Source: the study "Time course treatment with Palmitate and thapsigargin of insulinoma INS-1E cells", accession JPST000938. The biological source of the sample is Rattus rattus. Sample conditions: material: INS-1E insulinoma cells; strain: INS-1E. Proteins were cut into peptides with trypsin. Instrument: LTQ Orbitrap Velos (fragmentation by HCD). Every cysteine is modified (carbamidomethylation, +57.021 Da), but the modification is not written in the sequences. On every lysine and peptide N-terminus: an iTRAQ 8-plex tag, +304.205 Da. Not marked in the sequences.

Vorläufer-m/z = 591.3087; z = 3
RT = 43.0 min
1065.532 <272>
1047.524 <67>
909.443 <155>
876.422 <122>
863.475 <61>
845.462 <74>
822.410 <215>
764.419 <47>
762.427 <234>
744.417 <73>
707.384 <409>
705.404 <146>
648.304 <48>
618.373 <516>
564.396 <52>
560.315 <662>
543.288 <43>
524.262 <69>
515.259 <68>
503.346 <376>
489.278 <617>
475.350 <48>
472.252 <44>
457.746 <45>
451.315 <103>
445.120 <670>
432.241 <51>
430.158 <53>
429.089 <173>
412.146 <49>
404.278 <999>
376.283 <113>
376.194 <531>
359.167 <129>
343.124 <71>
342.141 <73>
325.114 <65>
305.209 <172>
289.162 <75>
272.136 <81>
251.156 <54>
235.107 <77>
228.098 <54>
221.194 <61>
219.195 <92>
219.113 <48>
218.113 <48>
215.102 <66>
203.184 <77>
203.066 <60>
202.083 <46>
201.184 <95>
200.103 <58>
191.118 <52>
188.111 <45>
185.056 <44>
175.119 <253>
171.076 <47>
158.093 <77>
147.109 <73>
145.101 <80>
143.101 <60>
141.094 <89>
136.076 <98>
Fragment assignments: 175.12 [y1 +R], 289.16 [y2 +N], 376.19 [y3 +S], 489.28 [y4 +I], 560.32 [y5 +A], 707.38 [y6 +F], 822.41 [y7 +D], 909.44 [y8 +S], 404.28 [b1 +V], 503.35 [b2 +V], 618.37 [b3 +D], 705.40 [b4 +S], 762.43 [b5 +G], 863.48 [b6 +T], 1065.53 [b8 +SD], 158.09 [y1-NH3], 272.14 [y2-NH3], 359.17 [y3-NH3], 472.25 [y4-NH3], 543.29 [y5-NH3], 744.42 [b5-H2O], 845.46 [b6-H2O], 1047.52 [b8-H2O], 376.28 [a1], 475.35 [a2], 185.06 [internal-DS-H2O], 191.12 [internal-FA-CO], 202.08 [internal-SN], 203.07 [internal-DS], 215.10 [internal-VD], 219.11 [internal-FA], 305.21 [tag ion]
Proposed peptides: {"VVDSGTSDFAISNR": "very strong"}
PTMs: only the fixed ones | Chemical formula: C68[13C]7H122N21[15N]O27 | Precursor mass error: -0.7 ppm | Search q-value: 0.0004 | Protein match: Alpha-mannosidase (Man2a2, A0A0G2JWG1) | Order taken from the database: none